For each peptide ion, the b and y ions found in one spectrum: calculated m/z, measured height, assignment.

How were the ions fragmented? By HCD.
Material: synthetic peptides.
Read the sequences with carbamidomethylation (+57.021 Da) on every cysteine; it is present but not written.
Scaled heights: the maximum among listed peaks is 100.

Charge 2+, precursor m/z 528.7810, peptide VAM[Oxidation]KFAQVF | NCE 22
957.486[7] <y8>
891.476[28] <b8>
886.449[18] <y7>
792.407[59] <b7>
739.414[7] <y6>
664.349[9] <b6>
611.319[2] <y5>
593.312[4] <b5>
479.247[19] <y8 2+>
464.250[2] <y4>
446.243[100] <b4>
443.728[9] <y7 2+>
396.707[68] <b7 2+>
393.213[6] <y3>
318.148[5] <b3>
265.155[47] <y2>
171.113[23] <b2>
166.086[59] <y1>

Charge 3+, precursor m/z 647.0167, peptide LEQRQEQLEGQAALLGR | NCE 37
1211.601[13] <b10>
1154.580[12] <b9>
1027.589[17] <y10>
1025.537[20] <b8>
914.505[48] <y9>
913.479[26] <y16 2+>
912.453[63] <b7>
848.958[21] <y15 2+>
785.463[100] <y8>
784.929[6] <y14 2+>
784.395[50] <b6>
728.441[15] <y7>
670.334[22] <b11 2+>
655.352[12] <b5>
600.383[73] <y6>
529.346[62] <y5>
527.294[8] <b4>
513.272[3] <b8 2+>
458.309[33] <y4>
456.730[14] <b7 2+>
392.701[10] <b6 2+>
371.193[3] <b3>
345.224[26] <y3>
243.134[28] <b2>
232.140[19] <y2>
175.119[17] <y1>

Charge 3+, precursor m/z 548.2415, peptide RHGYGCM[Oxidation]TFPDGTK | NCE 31
1126.456[3] <b9>
979.387[4] <b8>
912.413[8] <y8>
878.340[4] <b7>
765.378[34] <y7>
731.304[19] <b6>
664.330[31] <y6>
571.274[24] <b5>
563.732[2] <b9 2+>
536.726[4] <y9 2+>
517.262[100] <y5>
514.252[13] <b4>
490.197[14] <b8 2+>
439.673[18] <b7 2+>
420.209[6] <y4>
366.156[22] <b6 2+>
351.189[8] <b3>
332.669[4] <y6 2+>
305.182[26] <y3>
294.167[12] <b2>
286.140[7] <b5 2+>
259.134[4] <y5 2+>
257.630[3] <b4 2+>
248.160[3] <y2>
147.113[10] <y1>

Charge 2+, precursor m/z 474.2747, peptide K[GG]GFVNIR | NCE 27
773.430[7] <b6>
705.404[100] <y6>
660.346[5] <b5>
648.383[67] <y5>
546.303[13] <b4>
501.314[44] <y4>
447.235[22] <b3>
402.246[39] <y3>
300.167[17] <b2>
288.203[11] <y2>
175.119[21] <y1>

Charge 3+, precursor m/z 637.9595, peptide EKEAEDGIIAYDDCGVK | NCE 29
1056.521[5] <b10>
1040.472[28] <y9>
985.484[11] <b9>
927.388[100] <y8>
872.400[65] <b8>
856.351[95] <y7>
759.316[24] <b7>
702.294[3] <b6>
693.287[47] <y6>
587.267[5] <b5>
578.260[18] <y5>
520.740[3] <y9 2+>
493.245[2] <b9 2+>
464.197[2] <y8 2+>
463.233[16] <y4>
458.225[4] <b4>
436.703[4] <b8 2+>
428.679[9] <y7 2+>
387.187[3] <b3>
380.161[1] <b7 2+>
303.203[6] <y3>
258.145[4] <b2>
147.113[5] <y1>

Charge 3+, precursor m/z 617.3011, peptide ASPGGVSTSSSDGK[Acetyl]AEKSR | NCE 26
846.413[100] <y17 2+>
797.887[80] <y16 2+>
769.376[40] <y15 2+>
740.866[10] <y14 2+>
691.331[100] <y13 2+>
647.815[20] <y12 2+>
597.292[20] <y11 2+>
409.230[10] <y7 2+>
159.076[10] <b2>

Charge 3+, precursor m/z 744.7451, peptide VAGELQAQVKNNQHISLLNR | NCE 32
1435.813[8] <y12>
1336.744[19] <y11>
1208.649[21] <y10>
1094.607[13] <y9>
1067.080[19] <y19 2+>
1031.561[54] <y18 2+>
1003.051[6] <y17 2+>
980.564[12] <y8>
938.529[50] <y16 2+>
896.484[4] <b9>
881.987[44] <y15 2+>
852.505[42] <y7>
817.958[100] <y14 2+>
797.415[8] <b8>
782.439[23] <y13 2+>
759.395[10] <b14 2+>
718.410[31] <y12 2+>
715.446[60] <y6>
668.876[48] <y11 2+>
604.828[13] <y10 2+>
602.362[92] <y5>
598.320[8] <b6>
547.807[4] <y9 2+>
515.330[10] <y4>
470.261[13] <b5>
426.756[12] <y7 2+>
402.246[15] <y3>
357.177[42] <b4>
289.162[12] <y2>
228.134[35] <b3>
175.119[21] <y1>
171.113[37] <b2>